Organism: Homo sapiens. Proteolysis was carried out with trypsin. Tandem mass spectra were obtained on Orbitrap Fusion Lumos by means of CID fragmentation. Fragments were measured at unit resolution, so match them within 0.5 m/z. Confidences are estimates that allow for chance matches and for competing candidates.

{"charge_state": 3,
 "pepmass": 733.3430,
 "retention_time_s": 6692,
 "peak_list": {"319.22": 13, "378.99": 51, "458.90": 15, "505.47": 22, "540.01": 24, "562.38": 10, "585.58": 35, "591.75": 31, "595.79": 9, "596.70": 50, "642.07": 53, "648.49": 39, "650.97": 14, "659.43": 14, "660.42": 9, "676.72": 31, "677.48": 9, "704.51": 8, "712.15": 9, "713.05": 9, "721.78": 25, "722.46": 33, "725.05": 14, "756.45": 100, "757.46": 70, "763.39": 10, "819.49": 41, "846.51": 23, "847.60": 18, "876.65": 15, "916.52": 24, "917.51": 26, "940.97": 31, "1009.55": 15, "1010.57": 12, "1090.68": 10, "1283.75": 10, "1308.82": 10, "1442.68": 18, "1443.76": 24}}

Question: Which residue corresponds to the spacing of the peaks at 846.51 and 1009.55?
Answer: Measured gap 163.04 versus residue mass 163.06: a match to tyrosine (Y).

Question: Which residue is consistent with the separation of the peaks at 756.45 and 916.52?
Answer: Between the peaks lies a gap of 160.07, matching cysteine (C) with carbamidomethylation, for which the residue mass is 160.03.

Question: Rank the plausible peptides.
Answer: [TMT6plex]-C[Carbamidomethyl]VQTGAYC[Carbamidomethyl]LC[Carbamidomethyl]PPGWSGR - 99%

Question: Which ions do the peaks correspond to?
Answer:
* 756.45 = y7
* 642.07 = b9 2+
* 378.99 = y7 2+
* 585.58 = b8 2+
* 676.72 = y11 2+
* 721.78 = b10 2+
* 916.52 = y8
* 846.51 = b6
* 505.47 = b7 2+ or y4
* 1442.68 = b10
* 1009.55 = b7
* 458.90 = y8 2+
* 659.43 = y6
* 319.22 = y3
* 1010.57 = b7 13C
* 562.38 = y5

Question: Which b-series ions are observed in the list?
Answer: b6, b7, b8, b9 and b10.

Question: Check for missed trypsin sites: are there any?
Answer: No missed cleavages.

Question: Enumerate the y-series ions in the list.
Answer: y3, y5, y6, y7, y8 and y11.